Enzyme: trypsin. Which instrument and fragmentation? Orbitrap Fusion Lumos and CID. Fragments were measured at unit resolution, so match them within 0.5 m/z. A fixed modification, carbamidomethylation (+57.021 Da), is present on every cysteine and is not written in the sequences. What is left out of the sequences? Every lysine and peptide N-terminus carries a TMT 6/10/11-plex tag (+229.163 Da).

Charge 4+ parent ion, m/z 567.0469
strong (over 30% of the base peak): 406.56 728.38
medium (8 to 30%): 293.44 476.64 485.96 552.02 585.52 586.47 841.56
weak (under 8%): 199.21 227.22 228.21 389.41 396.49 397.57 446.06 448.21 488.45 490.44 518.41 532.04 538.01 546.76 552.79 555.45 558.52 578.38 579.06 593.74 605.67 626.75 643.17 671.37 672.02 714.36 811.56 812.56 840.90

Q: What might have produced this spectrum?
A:
1. YTCHVQHEGLPEPVTLR - 0.99

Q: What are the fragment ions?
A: 293.44 y5++; 389.41 y3; 406.56 y7++; 485.96 b10+++; 488.45 y4; 585.52 y5; 586.47 y5 13C; 671.37 b9++; 811.56 y7; 812.56 y7 13C; 840.90 b12++

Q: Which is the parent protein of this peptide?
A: HLA class I histocompatibility antigen, alpha chain E (HLA-E, P13747), residues 278 to 294.

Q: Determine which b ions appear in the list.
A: b9, b10 and b12.

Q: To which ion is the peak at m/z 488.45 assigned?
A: m/z 488.45 is y4: the last 4 residues (VTLR), charge 1+.

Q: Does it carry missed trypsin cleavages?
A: Missed sites: 0.